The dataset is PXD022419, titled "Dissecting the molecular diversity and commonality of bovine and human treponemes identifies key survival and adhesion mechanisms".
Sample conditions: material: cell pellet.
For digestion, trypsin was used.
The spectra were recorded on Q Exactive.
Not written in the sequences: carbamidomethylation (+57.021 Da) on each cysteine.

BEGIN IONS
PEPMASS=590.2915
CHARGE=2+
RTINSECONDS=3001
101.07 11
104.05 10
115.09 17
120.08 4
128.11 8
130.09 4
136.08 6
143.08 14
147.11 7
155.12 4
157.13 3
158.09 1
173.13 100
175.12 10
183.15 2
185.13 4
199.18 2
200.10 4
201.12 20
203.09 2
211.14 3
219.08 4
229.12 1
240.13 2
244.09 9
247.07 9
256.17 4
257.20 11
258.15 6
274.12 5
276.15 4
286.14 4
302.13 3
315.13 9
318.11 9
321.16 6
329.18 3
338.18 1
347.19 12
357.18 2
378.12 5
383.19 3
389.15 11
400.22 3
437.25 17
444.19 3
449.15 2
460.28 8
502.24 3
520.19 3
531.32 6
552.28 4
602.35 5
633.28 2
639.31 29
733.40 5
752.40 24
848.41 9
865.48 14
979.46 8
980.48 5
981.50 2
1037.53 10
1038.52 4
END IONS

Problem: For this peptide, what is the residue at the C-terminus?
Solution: Lysine, K.

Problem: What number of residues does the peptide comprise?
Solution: It has 11 residues.

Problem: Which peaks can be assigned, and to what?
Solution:
- y1, 147.11
- y2, 276.15
- y3, 347.19
- y4, 460.28
- y5, 531.32
- y6, 602.35
- y7, 733.40
- y8, 848.41
- y9, 979.46
- b2, 201.12
- y1-17, 130.09
- y2-18, 258.15
- y3-18, 329.18
- a2, 173.13
- internal-AAL, 256.17
- internal-MAA, 274.12
- internal-DMA, 318.11
- internal-MDM, 378.12
- internal-DMAA, 389.15
- internal-MDMA, 449.15
- imm(M), 104.05

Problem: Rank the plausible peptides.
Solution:
#1 TVMDMAALAEK (99%)
Further peaks fit a co-eluting peptide: AAGDLISDVYR (2+), giving b2 143.08, y1 175.12, b3 200.10, b4 315.13, y2 338.18, y3 437.25, y4 552.28, y5 639.31, y6 752.40, y7 865.48, y9 1037.53